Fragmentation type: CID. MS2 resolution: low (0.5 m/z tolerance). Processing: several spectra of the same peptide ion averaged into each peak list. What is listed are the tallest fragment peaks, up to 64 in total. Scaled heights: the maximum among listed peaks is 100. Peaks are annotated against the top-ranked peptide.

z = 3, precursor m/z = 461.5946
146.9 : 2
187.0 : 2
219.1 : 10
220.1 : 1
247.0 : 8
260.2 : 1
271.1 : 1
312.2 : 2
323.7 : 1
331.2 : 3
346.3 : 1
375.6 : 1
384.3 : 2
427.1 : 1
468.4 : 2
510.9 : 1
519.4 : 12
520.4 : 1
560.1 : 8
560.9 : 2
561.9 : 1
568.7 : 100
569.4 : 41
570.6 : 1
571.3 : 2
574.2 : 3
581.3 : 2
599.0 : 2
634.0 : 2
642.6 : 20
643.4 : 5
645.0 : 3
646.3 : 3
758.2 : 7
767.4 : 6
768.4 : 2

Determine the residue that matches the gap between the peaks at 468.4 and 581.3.
Difference 112.9, in line with leucine or isoleucine (L/I) (residue mass 113.1).

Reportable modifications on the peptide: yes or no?
No, nothing to report.

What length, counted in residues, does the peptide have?
Length: 12 residues.

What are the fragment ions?
m/z 219.1: a2
m/z 247.0: b2
m/z 468.4: y4
m/z 519.4: y9²⁺
m/z 560.1: y10-H2O²⁺ or y10-NH3²⁺
m/z 568.7: y10²⁺
m/z 581.3: y5
m/z 642.6: y11²⁺
m/z 767.4: y6
m/z 768.4: y6 iso1

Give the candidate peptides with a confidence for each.
VFVNGVWLGVHR [0.99]

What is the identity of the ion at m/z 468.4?
Identity of m/z 468.4: y4 - the last 4 residues (GVHR), charge 1+.

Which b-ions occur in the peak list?
b2.